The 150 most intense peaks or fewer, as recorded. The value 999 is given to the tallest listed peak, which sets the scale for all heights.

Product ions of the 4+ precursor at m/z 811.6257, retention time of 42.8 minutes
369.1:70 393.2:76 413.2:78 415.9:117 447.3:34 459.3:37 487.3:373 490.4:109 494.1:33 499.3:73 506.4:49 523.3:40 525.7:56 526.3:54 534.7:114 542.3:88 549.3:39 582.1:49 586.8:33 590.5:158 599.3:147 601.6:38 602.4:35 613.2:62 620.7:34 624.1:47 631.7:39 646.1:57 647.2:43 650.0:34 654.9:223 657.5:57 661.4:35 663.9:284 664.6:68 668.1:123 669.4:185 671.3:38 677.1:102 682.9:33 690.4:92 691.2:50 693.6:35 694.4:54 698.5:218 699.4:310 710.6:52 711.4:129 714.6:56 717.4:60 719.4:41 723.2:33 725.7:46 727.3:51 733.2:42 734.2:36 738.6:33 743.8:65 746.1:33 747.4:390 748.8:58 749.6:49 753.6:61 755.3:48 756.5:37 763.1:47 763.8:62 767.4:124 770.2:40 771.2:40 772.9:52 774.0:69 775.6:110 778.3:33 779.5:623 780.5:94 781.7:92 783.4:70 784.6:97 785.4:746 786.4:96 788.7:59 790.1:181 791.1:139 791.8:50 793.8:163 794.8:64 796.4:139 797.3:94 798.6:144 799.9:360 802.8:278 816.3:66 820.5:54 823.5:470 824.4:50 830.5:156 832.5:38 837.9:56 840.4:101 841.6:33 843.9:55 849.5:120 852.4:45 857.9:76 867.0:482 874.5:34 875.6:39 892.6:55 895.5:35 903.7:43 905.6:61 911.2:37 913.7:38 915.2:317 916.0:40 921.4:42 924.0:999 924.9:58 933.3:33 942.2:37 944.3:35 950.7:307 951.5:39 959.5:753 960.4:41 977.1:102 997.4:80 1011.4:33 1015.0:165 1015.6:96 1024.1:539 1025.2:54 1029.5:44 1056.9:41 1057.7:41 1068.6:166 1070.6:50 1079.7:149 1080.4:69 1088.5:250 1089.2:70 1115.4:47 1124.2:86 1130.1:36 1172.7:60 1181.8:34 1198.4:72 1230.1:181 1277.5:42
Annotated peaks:
415.9 y8²⁺
487.3 b3
668.1 y13²⁺
698.5 b5
699.4 b12²⁺
767.4 b6-H2O
785.4 b6
786.4 b6 iso1
823.5 y16²⁺
830.5 y8
867.0 y17²⁺
924.0 y18²⁺
959.5 y19²⁺
1024.1 y20²⁺
1068.6 b9
1079.7 y21-H2O²⁺
1088.5 y21²⁺ or y10-NH3
1124.2 y22²⁺
1230.1 y24²⁺
Peptide matches:
* [+229.1629]-AGEPNSPDAEEANSPDVTAGC[+57.0215]DPAGVHPPR - 99%
Elemental formula: C131[13C]4H208N39[15N]O51S
Theoretical neutral mass: 3242.4737 Da
From protein: RNA cytosine C(5)-methyltransferase NSUN2 (NSUN2, Q08J23)
Residues: 738-767
Taxon: Homo sapiens

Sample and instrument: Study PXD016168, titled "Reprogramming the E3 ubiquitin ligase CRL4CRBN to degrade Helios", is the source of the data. Organism: Homo sapiens. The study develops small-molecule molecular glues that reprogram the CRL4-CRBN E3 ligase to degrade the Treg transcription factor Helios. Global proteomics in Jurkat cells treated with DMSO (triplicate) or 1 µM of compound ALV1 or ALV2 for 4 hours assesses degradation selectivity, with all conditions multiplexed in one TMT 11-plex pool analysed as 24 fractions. Sample conditions: run type: fraction series; strain: Jurkat; material: cells; health: T-cell acute lymphoblastic leukemia cell line; time: 4 hours; tmt channels: vehicle (DMSO) x3, ALV1 1 µM, ALV2 1 µM; fraction: 9. Enzymatic digestion was performed using trypsin. Which instrument and fragmentation? Orbitrap Fusion Lumos and CID. Fragment tolerance: 0.5 m/z.